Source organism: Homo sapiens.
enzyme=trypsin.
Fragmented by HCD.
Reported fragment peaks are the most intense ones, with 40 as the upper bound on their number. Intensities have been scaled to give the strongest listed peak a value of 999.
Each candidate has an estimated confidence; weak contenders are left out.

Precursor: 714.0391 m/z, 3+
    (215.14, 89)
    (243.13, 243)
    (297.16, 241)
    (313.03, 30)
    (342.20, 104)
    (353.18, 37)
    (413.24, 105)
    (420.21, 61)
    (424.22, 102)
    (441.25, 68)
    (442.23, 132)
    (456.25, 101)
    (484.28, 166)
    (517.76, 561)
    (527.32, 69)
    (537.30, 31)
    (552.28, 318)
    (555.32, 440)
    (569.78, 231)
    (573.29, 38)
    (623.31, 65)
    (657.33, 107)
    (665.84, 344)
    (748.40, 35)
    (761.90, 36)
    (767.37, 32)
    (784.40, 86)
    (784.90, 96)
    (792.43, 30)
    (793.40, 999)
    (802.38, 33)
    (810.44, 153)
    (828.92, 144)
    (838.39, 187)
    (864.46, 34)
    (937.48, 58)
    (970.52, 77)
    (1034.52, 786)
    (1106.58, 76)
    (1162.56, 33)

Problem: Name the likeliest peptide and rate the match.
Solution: LEVAAAPGTPAQPVAM[+15.9949]SLSADK
Assignment confidence: 99%

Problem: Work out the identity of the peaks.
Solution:
793.40,y16^2
1034.52,y10
517.76,y10^2
555.32,b6
665.84,y13^2
552.28,int. PGTPAQ
243.13,b2
297.16,int. PAQ
838.39,y8
484.28,b5
810.44,b9
828.92,y17^2
657.33,y13-17^2
413.24,b4
342.20,b3
424.22,int. PGTPA
784.90,y16-18^2 M+1
215.14,a2
784.40,y16-18^2
970.52,y10-64
1106.58,b12
527.32,a6
420.21,y4
353.18,int. PGTP
767.37,y7
537.30,b6-18
792.43,b9-18

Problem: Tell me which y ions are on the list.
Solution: y4, y7, y8, y10, y13, y16 and y17.

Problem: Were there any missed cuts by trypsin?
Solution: No, none.

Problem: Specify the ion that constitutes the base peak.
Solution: The peak at m/z 793.40 comes from y16^2, that is, the last 16 residues (PGTPAQPVAMSLSADK), charge 2+.